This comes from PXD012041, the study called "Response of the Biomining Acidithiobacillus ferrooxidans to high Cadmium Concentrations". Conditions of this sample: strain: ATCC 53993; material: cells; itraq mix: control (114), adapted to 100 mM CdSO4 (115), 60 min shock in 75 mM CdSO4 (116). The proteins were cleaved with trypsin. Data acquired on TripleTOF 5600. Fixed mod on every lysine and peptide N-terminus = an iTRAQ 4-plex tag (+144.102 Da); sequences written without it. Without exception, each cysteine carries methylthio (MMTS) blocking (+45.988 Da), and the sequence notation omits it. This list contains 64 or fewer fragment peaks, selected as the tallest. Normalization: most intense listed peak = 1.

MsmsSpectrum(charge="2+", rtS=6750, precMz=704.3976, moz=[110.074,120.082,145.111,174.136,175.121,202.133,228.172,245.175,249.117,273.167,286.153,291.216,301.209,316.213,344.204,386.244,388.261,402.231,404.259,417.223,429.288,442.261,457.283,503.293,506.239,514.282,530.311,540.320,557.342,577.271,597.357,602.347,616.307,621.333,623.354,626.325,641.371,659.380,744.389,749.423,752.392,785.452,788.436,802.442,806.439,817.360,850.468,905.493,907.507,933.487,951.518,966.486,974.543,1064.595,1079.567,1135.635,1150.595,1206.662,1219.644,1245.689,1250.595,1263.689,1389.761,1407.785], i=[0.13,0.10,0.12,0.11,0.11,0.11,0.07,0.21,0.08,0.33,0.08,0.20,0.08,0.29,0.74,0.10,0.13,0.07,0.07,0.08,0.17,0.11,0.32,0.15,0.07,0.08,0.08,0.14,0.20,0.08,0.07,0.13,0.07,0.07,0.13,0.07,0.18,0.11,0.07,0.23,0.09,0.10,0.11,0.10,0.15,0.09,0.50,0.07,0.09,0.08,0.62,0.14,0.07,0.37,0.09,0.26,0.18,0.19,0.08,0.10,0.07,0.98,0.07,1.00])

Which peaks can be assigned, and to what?
175.121 (y1); 503.293 (y5); 602.347 (y6); 749.423 (y7); 850.468 (y8); 951.518 (y9); 1064.595 (y10); 1135.635 (y11); 1206.662 (y12); 202.133 (b1); 273.167 (b2); 344.204 (b3); 457.283 (b4); 659.380 (b6); 806.439 (b7); 286.153 (y3-NH3); 417.223 (y8-NH3^2); 540.320 (b5-H2O); 641.371 (b6-H2O); 788.436 (b7-H2O); 974.543 (b9-H2O); 174.136 (a1); 245.175 (a2); 316.213 (a3); 429.288 (a4); 1407.785 (prec); 120.082 (imm F)

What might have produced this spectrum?
GAALTTFVSLAGR
Chance of being right: 99%

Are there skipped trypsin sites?
Zero missed sites.

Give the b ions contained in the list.
b1, b2, b3, b4, b6 and b7.

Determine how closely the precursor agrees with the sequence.
The error is -14.0 ppm relative to the theoretical m/z of 704.4075.

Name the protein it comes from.
Ribonuclease E (rne, A0A2W1JZW1), residues 111 to 123; it is shared, with other genes numbering 1.